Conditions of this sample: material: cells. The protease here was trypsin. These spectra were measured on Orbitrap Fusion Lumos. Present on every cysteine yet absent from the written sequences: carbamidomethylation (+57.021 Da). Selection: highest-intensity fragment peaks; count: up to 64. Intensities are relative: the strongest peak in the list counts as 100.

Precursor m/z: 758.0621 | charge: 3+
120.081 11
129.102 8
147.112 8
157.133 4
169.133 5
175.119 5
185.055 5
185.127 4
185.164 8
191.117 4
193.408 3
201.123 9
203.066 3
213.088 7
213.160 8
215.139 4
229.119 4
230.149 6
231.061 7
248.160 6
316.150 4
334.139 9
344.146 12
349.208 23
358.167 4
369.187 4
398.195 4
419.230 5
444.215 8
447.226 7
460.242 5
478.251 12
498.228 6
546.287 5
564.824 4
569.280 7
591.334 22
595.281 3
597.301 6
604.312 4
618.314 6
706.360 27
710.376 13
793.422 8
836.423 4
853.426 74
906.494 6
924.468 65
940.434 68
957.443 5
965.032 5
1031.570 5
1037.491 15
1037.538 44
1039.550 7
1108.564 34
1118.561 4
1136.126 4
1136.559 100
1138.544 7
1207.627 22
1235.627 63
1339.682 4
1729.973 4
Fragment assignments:
147.11,y1 +K
248.16,y2 +T
349.21,y3 +T
478.25,y4 +E
591.33,y5 +I
706.36,y6 +D
853.43,y7 +F
924.47,y8 +A
1037.54,y9 +L
965.03,y17(2+)
231.06,b2 +DD
344.15,b3 +L
940.43,b8
1037.49,b9 +P
1136.56,b10 +V
1235.63,b11 +V
618.31,b11(2+)
710.38,b13(2+) +LA
129.10,y1-H2O
230.15,y2-H2O
460.24,y4-H2O
1118.56,b10-H2O
203.07,a2
316.15,a3
1108.56,a10
1207.63,a11
157.13,internal-LA-CO
185.13,internal-LA
185.16,internal-LV-CO
201.12,internal-DL-CO
213.09,internal-PD
213.16,internal-LV
229.12,internal-DL
334.14,internal-AFD
369.19,internal-RPD
447.23,internal-LAFD
498.23,internal-ERPD
120.08,imm(F)
Likeliest peptide: DDLVERPDPVVLAFDIETTK
Assignment confidence: near certain, 99%
Modifications: none; Elemental formula: C101H162N24O35; Precursor mass error: +0.5 ppm; Backbone bonds with an ion: 14 of 19; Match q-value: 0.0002; Order not shown by the fragments: V4-D8